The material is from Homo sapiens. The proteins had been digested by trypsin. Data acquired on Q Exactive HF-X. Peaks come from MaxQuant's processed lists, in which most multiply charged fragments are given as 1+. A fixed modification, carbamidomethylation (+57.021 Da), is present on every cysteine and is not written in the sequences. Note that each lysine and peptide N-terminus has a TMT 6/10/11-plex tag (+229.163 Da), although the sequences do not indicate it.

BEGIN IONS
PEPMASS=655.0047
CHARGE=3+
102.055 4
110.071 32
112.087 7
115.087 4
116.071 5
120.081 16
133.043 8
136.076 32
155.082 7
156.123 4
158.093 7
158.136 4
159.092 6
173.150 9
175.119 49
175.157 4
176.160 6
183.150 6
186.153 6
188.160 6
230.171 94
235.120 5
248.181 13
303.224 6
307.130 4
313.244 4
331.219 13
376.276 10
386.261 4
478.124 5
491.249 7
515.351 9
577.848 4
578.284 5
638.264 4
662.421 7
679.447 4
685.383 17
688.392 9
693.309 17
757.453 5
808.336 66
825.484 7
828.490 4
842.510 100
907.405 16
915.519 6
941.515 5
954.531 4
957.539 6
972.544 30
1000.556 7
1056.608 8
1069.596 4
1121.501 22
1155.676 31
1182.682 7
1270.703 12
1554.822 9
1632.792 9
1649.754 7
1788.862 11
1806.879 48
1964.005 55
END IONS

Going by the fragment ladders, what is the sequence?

The precursor sits at m/z 655.0047 with charge 3+, so the neutral mass is 1961.992 Da.

y ions: C-terminus first, starting mass water plus a proton (19.018):
y1 175.119: +156.101 = R
y3 679.447: +504.328 = tentatively F + K(+229.16), order unknown
y4 842.510: +163.063 = Y
y5 957.539: +115.029 = D
y6 1056.608: +99.069 = V
y7 1155.676: +99.068 = V
y8 1270.703: +115.027 = D
y? 1632.792: +362.089 = residues left unassigned
MH+ exceeds the last y ion by 330.21, corresponding to T with the terminal +229.16

b series, N-terminal end first, starting from the mass of a proton (1.007):
b1 331.219: +330.212 = T with the terminal +229.16
b2 491.249: +160.030 = C(+57.02)
b3 578.284: +87.035 = S
b4 693.309: +115.025 = D
b5 808.336: +115.027 = D
b6 907.405: +99.069 = V
b8 1121.501: +214.096 = tentatively D + V, order unknown

That gives TCSDDVVDY(504.328 Da)R; these steps do not settle the rest.

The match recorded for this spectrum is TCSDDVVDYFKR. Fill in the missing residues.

FK(+229.16) weighs 504.326, for the gap of 504.328.
Peptide mass: 1961.992 Da (calculated).

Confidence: confident
Identified fragments:
ion	m/z
y1	175.119
y3	679.447
y4	842.510
y5	957.539
y6	1056.608
y7	1155.676
y8	1270.703
y11	1632.792
b1	331.219
b2	491.249
b3	578.284
b4	693.309
b5	808.336
b6	907.405
b8	1121.501
y1-NH3	158.093
y2-NH3	515.351
y3-NH3	662.421
y4-NH3	825.484
a1	303.224
internal-CSDD	478.124
Imm-R-NH3	112.087
Imm-F	120.081
Imm-C(cam)	133.043
Imm-Y	136.076
tag ion	230.171